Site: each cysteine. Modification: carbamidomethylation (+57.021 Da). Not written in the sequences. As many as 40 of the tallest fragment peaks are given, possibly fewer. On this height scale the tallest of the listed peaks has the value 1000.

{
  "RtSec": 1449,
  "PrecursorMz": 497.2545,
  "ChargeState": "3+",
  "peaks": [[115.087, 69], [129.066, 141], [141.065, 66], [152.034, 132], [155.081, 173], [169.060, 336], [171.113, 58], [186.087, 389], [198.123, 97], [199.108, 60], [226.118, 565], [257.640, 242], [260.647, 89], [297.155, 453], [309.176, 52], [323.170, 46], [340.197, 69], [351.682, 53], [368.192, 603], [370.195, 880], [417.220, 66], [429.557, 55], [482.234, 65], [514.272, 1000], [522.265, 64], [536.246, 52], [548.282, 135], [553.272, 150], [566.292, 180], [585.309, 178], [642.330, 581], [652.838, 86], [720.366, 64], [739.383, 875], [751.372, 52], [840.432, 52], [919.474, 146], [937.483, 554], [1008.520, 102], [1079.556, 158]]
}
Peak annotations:
- int(GA), 129.066
- int(PG), 155.081
- b2-NH3+, 169.060
- int(PT-CO), 171.113
- b2+, 186.087
- int(QP-CO), 198.123
- int(PT), 199.108
- int(QP), 226.118
- y4++, 257.640
- int(PQA), 297.155
- int(PGAP), 323.170
- int(PQAA), 368.192
- y7++, 370.195
- y3+, 417.220
- b5+, 482.234
- y4+, 514.272
- b6-NH3+, 536.246
- b6+, 553.272
- int(PQAAPT), 566.292
- y5+, 585.309
- y6+, 642.330
- y13++, 652.838
- y7+, 739.383
- b8+, 751.372
- y8+, 840.432
- y9-H2O+, 919.474
- y9+, 937.483
- y10+, 1008.520
- y11+, 1079.556
Leading candidate: GQPQAAPTPGAPQNR (prob. 99%)
Modified residues: none | Formula: C62H100N22O21 | Theoretical neutral mass: 1488.7433 Da | Intensity explained: 91% | Cleavages seen: 10 of 14 | Protein's organism: Homo sapiens | Order not shown by the fragments: G1-Q2, P3-Q4, Q13-R15

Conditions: The sample analysed here came from Homo sapiens. The data were collected using HCD fragmentation.